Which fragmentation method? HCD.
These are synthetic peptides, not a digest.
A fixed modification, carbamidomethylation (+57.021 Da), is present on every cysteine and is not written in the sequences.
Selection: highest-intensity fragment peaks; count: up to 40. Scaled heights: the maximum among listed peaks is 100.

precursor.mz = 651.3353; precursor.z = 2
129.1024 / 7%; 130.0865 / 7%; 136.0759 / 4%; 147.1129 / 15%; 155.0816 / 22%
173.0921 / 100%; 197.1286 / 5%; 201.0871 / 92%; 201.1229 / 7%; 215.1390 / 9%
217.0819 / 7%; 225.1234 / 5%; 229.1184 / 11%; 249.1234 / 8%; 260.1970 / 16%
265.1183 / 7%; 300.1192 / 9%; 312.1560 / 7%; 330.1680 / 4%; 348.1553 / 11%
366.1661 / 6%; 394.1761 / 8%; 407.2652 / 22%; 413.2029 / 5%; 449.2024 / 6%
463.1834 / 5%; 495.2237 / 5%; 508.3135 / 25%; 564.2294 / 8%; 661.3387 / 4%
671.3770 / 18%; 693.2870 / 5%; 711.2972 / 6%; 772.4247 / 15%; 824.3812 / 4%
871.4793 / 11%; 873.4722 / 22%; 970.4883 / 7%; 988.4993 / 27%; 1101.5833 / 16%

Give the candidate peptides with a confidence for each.
AELDTTYTFLK, probability 99%

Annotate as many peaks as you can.
  147.11 y1 +K
  260.20 y2 +L
  407.27 y3 +F
  508.31 y4 +T
  671.38 y5 +Y
  772.42 y6 +T
  873.47 y7 +T
  988.50 y8 +D
  1101.58 y9 +L
  201.09 b2 +AE
  129.10 y1-H2O
  130.09 y1-NH3
  970.49 y8-H2O
  173.09 a2
  201.12 internal LD-CO
  217.08 internal DT
  229.12 internal LD
  249.12 internal TF
  265.12 internal TY
  312.16 internal LDT-H2O
  330.17 internal LDT
  348.16 internal TTY-H2O
  366.17 internal TTY
  136.08 Imm-Y

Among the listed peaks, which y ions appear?
y1, y2, y3, y4, y5, y6, y7, y8 and y9.